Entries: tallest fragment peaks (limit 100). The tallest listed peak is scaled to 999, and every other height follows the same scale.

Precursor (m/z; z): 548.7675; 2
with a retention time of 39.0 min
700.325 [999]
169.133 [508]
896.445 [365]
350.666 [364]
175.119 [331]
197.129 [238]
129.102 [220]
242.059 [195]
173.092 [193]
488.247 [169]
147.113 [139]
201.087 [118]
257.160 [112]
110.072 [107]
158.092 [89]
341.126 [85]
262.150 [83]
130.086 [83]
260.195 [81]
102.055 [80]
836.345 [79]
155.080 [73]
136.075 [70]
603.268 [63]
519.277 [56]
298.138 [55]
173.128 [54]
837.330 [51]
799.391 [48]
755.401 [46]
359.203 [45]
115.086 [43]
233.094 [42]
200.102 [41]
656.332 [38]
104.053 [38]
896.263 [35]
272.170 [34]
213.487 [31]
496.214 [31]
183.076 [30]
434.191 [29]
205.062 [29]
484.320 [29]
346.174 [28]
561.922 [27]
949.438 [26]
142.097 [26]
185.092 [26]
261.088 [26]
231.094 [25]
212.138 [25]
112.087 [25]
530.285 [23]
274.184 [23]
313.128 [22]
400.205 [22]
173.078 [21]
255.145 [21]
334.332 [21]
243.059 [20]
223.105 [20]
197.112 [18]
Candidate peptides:
  AEPVPDESPR (0.99)
PTMs: none
Formula: C46H73N13O18
Precursor error: +0.7 ppm
Intensity explained: 63%
Bond coverage: 8 of 9
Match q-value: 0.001
Protein: Chloride channel accessory 4B (Clca4b, Q3UW98)
Species: Mus musculus
Precursor neutral mass: 1095.520 Da
Order taken from the database: A1-E2
Interpreted peaks:
175.119	y1 +R
272.170	y2 +P
359.203	y3 +S
488.247	y4 +E
603.268	y5 +D
700.325	y6 +P
350.666	y6++
799.391	y7 +V
400.205	y7++
896.445	y8 +P
201.087	b2 +AE
298.138	b3 +P
158.092	y1-NH3
255.145	y2-NH3
183.076	b2-H2O
173.092	a2
169.133	int(PV-CO)
185.092	int(SP)
197.129	int(PV)
102.055	E immonium
112.087	R-NH3 immonium

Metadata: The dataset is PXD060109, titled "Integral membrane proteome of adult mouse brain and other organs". The sample comes from Mus musculus. Recorded for this sample: genotype: wild type; material: intestine; extract: integral membrane fraction (carbonate-extracted); time: adult. The protease here was trypsin.